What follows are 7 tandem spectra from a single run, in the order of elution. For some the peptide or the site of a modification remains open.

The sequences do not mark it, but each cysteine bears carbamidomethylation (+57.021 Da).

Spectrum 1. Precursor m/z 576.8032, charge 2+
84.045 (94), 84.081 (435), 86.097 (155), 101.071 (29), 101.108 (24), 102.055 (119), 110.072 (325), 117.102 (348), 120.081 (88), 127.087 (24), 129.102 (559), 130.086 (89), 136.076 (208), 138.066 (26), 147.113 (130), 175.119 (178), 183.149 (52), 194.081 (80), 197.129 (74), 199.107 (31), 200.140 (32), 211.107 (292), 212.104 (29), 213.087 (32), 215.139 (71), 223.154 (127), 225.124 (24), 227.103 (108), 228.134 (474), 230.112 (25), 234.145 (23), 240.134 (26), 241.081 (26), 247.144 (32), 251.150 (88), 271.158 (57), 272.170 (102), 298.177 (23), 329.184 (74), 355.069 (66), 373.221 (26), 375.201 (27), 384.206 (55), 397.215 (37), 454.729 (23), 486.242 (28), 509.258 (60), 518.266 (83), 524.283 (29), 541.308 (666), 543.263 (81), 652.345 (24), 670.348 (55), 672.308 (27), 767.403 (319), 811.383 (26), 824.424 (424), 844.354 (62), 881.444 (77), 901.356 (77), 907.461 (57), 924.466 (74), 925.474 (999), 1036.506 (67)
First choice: VQTGPEPATPR (high, 99%)
Elemental formula: C49H81N15O17; From protein: (S)-3-amino-2-methylpropionate transaminase (DPMN_032975, A0A9D4RIS5); Residues: 33-43; Observed mass: 1151.592 Da
What each peak is: 84.05 imm E-H2O; 101.07 imm Q; 102.06 imm E; 175.12 y1; 199.11 internal TP; 200.14 a2; 211.11 b2-NH3; 212.10 internal QT-H2O; 227.10 internal PE; 228.13 b2; 230.11 internal QT; 271.16 y5 2+; 272.17 y2; 329.18 b3; 373.22 y3; 375.20 y7-H2O 2+; 384.21 y7 2+; 454.73 y9-NH3 2+; 518.27 y10-H2O 2+; 524.28 y5-NH3; 541.31 y5; 652.35 y6-H2O; 670.35 y6; 767.40 y7; 824.42 y8; 881.44 b9; 907.46 y9-H2O; 925.47 y9; 1036.51 y10-NH3

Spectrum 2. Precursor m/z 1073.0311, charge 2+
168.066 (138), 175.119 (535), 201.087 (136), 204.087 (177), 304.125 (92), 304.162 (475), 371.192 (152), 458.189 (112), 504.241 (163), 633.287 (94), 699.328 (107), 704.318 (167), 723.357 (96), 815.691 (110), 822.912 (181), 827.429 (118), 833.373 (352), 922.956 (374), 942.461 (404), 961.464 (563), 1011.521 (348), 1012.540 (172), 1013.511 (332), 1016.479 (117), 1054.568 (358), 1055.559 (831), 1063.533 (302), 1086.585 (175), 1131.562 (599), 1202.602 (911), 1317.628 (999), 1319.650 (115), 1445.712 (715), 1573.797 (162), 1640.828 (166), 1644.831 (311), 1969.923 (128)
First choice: IGEAEAQKDAGIKEAEAEER isolated at M+1 (high, 99%)
Elemental formula: C88H146N26O36; From protein: Band 7 domain-containing protein (DPMN_150656, A0A9D4FI36); Residues: 179-198; Observed mass: 2144.048 Da (M+1 peak)
What each peak is: 175.12 y1; 201.09 internal EA; 304.16 y2; 371.19 b4; 504.24 y4; 633.29 y5; 699.33 b7; 704.32 y6; 723.36 y13 2+; 822.91 y15 2+; 827.43 b8; 833.37 y7; 922.96 y17 2+; 942.46 b9; 961.46 y8; 1063.53 prec-H2O 2+; 1131.56 y10; 1202.60 y11; 1317.63 y12; 1445.71 y13; 1573.80 y14; 1640.83 b16; 1644.83 y15; 1969.92 b19

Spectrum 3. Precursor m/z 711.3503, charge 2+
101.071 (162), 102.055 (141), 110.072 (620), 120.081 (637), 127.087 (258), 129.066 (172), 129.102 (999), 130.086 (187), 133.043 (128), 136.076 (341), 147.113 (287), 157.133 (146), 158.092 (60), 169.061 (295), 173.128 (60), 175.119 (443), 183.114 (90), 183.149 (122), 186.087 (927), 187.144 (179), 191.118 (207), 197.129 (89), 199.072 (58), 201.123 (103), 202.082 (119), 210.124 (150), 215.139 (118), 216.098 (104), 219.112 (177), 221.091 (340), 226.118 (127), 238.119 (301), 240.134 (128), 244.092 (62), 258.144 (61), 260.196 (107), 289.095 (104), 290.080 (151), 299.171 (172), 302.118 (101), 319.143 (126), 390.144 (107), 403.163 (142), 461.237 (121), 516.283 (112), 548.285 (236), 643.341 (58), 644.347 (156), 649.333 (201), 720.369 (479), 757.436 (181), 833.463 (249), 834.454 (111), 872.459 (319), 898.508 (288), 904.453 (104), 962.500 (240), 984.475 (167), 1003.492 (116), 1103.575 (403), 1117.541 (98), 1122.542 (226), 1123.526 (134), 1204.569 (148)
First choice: GQLCEIATCQLK isolated at M+1 (high, 99%)
Elemental formula: C58H101N17O20S2; From protein: EGF-like domain-containing protein (DPMN_184523, A0A9D4DL28); Residues: 730-741; Observed mass: 1420.686 Da (M+1 peak)
What each peak is: 101.07 imm Q; 102.06 imm E; 129.10 y1-H2O; 130.09 y1-NH3; 133.04 imm C(cam); 147.11 y1; 158.09 a2; 169.06 b2-NH3; 186.09 b2; 260.20 y2; 299.17 b3; 390.14 internal TCQ; 403.16 internal LCE; 548.29 y4; 649.33 y5; 720.37 y6; 833.46 y7; 962.50 y8; 1122.54 y9

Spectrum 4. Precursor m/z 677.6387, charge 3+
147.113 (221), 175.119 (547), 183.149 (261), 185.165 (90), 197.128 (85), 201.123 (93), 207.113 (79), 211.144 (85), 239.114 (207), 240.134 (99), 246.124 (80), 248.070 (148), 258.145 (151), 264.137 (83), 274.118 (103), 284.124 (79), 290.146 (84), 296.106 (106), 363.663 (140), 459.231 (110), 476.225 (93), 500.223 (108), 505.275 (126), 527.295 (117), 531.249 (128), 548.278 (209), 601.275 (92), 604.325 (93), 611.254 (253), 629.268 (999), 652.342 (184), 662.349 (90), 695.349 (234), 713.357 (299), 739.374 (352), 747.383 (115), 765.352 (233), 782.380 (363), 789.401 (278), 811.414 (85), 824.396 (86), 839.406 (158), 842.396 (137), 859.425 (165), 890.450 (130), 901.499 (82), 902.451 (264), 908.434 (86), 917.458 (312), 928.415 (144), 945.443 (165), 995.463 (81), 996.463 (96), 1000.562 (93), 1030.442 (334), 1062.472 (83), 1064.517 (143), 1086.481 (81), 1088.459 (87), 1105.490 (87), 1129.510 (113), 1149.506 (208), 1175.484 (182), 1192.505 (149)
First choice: HTFGGEPISCYSFSK[+43.0058]DR (fairly high, 90%)
Elemental formula: C88H127N25O29S; From protein: Actin-related protein 2/3 complex subunit (DPMN_024500, A0A9D4RBN6); Residues: 5-21; Observed mass: 2029.894 Da
What each peak is: 175.12 y1; 183.15 internal PI-CO; 201.12 internal IS; 211.14 internal PI; 239.11 b2; 248.07 internal SC; 284.12 internal GEP; 290.15 y2; 363.66 b7 2+; 500.22 b5; 531.25 y4-NH3; 548.28 y4; 601.28 a6; 611.25 b6-H2O; 629.27 b6; 695.35 y5; 765.35 y6-NH3; 782.38 y6; 811.41 a8; 839.41 b8; 908.43 b9-H2O; 928.42 y7-NH3; 945.44 y7; 1175.48 y9-NH3; 1192.51 y9

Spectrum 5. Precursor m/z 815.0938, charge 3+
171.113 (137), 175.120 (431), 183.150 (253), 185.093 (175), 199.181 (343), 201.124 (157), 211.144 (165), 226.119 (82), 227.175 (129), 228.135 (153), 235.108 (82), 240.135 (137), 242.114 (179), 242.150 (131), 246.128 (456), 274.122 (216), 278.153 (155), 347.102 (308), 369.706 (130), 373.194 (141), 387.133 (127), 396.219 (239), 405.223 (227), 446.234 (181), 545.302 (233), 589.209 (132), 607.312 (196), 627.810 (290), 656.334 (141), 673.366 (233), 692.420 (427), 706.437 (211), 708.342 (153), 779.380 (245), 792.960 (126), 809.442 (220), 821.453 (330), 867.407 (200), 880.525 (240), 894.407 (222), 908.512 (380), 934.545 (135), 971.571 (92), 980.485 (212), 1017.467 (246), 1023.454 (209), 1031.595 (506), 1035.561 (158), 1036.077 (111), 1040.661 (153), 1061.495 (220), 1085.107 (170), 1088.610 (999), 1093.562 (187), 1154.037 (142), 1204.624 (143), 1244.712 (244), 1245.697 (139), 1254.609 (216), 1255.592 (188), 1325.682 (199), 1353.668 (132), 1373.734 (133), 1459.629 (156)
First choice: RPIHFSAVCEGVGPLEYLLQR isolated at M+2 (high, 99%)
Elemental formula: C110H173N31O30S; From protein: Uncharacterized protein (DPMN_097163, A0A9D4LA25); Residues: 542-562; Observed mass: 2442.260 Da (M+2 peak)
What each peak is: 175.12 y1; 347.10 internal CEG; 369.71 b6 2+; 396.22 b7-H2O 2+; 405.22 b7 2+; 627.81 b11 2+; 692.42 y5; 809.44 b7; 821.45 y6; 908.51 b8; 934.55 y7; 1031.60 y8; 1088.61 y9; 1244.71 y11; 1254.61 b11; 1325.68 a12; 1353.67 b12; 1373.73 y12

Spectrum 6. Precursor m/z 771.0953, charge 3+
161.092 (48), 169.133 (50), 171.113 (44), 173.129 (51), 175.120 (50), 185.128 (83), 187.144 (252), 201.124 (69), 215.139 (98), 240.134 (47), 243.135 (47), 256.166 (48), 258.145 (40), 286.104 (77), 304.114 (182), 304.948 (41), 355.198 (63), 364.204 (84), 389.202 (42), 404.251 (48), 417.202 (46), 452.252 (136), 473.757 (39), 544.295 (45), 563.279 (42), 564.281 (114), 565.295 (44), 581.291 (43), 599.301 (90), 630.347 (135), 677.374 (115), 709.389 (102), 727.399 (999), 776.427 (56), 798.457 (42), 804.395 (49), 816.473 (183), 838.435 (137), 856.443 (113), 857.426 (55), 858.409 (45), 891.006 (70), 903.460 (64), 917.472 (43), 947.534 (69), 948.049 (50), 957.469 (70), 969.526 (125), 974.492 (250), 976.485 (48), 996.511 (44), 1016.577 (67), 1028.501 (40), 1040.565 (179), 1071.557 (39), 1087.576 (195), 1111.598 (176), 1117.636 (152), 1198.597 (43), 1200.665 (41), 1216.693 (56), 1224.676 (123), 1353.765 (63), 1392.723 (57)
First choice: TSDLLSVLQHVTSLPYRPGVK isolated at M+1 (medium, 75%); alternatively TSDLLSVLQ[+0.9840]HVTSLPYRPGVK (very low, 15%)
From protein: VWFD domain-containing protein (DPMN_105036, A0A9D4H8U5); Residues: 1711-1731; Observed mass: 2310.264 Da (M+1 peak)
What each peak is under the best match: 161.09 a2; 286.10 b3-H2O; 304.11 b3; 389.20 a4; 417.20 b4; 599.30 b6-H2O; 677.37 y12 2+; 816.47 y7; 891.01 y16 2+; 947.53 y17 2+; 1016.58 y9; 1117.64 y10; 1216.69 y11; 1353.77 y12

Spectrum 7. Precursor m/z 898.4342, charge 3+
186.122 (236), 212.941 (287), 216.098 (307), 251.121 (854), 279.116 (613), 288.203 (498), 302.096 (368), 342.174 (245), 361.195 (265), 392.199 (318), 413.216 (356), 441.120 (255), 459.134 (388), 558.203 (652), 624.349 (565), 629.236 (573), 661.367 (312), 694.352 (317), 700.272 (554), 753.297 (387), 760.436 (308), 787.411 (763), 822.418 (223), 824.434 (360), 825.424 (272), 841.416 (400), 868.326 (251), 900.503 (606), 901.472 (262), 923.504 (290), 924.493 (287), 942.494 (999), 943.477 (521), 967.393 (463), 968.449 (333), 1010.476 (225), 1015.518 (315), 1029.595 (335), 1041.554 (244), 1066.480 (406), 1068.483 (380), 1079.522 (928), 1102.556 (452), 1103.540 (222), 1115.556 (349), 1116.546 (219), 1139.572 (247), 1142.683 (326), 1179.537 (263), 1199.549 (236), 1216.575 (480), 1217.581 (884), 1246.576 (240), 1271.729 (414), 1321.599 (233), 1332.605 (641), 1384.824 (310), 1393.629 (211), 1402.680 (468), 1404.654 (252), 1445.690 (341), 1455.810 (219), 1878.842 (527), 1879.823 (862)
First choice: MFLAYKDVFMLDDSDLYSSFKR isolated at M+2 (high, 99%)
Elemental formula: C124H183N27O36S2; From protein: dihydropyrimidinase (DPMN_006551, A0A9D4MVN4); Residues: 156-177; Observed mass: 2692.281 Da (M+2 peak)
What each peak is: 251.12 a2; 279.12 b2; 392.20 b3; 624.35 y5; 787.41 y6; 900.50 y7; 1015.52 y8; 1102.56 y9; 1115.56 b9; 1199.55 y10-H2O; 1217.58 y10; 1332.61 y11; 1445.69 y12

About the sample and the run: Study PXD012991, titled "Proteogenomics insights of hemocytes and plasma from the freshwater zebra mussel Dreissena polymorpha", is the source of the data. The specimen is from Dreissena polymorpha. The peptides result from digestion with trypsin. MS/MS acquired on Q Exactive.